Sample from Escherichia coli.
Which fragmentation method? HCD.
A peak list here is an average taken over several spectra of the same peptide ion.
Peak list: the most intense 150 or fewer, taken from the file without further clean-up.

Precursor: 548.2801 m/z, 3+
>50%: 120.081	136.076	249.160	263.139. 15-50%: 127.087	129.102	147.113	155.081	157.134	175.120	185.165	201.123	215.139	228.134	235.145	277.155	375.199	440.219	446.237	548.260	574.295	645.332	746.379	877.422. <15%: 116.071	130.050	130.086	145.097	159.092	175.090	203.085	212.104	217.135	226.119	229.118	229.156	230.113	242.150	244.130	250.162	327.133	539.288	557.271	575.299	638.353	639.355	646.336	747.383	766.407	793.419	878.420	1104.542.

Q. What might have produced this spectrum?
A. LYYVVQMTAQAAER [99%]

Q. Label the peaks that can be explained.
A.
m/z 175.120: y1
m/z 375.199: y3
m/z 446.237: y4
m/z 574.295: y5
m/z 645.332: y6
m/z 746.379: y7
m/z 877.422: y8
m/z 1104.542: y10
m/z 277.155: b2
m/z 440.219: b3
m/z 539.288: b4
m/z 638.353: b5
m/z 766.407: b6
m/z 557.271: y5-NH3
m/z 249.160: a2
m/z 228.134: int VQ
m/z 235.145: int YV-CO
m/z 263.139: int YV
m/z 327.133: int YY
m/z 136.076: Imm-Y
m/z 250.162: a2 isotope
m/z 575.299: y5 isotope
m/z 639.355: b5 isotope
m/z 646.336: y6 isotope
m/z 747.383: y7 isotope
m/z 878.420: y8 isotope